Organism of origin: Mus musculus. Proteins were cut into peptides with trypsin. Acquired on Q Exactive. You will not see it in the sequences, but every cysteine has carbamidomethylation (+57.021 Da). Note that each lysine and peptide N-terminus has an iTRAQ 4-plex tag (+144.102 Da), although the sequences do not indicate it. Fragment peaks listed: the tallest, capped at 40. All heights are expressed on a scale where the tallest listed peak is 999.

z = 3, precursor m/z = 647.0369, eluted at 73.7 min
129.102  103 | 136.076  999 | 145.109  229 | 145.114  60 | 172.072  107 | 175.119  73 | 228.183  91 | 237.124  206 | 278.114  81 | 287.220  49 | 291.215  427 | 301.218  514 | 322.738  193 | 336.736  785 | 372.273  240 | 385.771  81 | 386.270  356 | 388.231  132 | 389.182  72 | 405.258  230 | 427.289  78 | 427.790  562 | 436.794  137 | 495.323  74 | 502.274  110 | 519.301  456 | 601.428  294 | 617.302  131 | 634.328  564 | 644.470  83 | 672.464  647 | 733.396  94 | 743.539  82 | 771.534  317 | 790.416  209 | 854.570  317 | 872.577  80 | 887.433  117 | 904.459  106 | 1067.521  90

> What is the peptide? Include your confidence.
#1 KLAAVTYNGVDNNK | 0.99

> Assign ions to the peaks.
y1 +K at 291.22; y2 +N at 405.26; y3 +N at 519.30; y4 +D at 634.33; y5 +V at 733.40; y6 +G at 790.42; y7 +N at 904.46; y8 +Y at 1067.52; b3 +KLA at 601.43; b3^2 at 301.22; b4 +A at 672.46; b4^2 at 336.74; b5 +V at 771.53; b5^2 at 386.27; b6 +T at 872.58; b6^2 at 436.79; y2-NH3 at 388.23; y3-NH3 at 502.27; y4-NH3 at 617.30; y7-NH3 at 887.43; b6-H2O at 854.57; b6-H2O^2 at 427.79; a4 at 644.47; a5 at 743.54; internal NG at 172.07; internal YN at 278.11; immonium Y at 136.08; tag ion at 145.11